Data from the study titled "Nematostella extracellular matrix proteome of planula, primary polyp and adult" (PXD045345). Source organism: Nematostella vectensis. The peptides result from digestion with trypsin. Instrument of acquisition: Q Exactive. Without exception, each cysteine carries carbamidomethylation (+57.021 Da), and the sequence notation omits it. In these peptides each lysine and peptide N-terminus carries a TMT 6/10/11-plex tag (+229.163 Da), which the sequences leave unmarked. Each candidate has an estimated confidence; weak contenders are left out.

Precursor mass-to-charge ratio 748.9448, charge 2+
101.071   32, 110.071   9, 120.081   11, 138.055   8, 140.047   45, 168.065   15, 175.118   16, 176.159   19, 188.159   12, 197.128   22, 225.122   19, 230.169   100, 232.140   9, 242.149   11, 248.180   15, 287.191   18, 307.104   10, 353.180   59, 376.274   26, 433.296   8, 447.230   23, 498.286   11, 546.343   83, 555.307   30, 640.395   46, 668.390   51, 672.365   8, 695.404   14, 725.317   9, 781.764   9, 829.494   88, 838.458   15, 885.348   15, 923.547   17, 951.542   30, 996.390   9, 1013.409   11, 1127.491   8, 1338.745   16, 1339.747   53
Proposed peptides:
1) GPNGLP[Oxidation]GLP[Oxidation]GK (75%)
Fragment assignments:
376.274: y(1)
433.296: y(2)
546.343: y(3)
829.494: y(6)
287.191: b(1)
498.286: b(3)
555.307: b(4)
668.390: b(5)
838.458: b(7)
951.542: b(8)
640.395: a(5)
923.547: a(8)
230.169: intact tag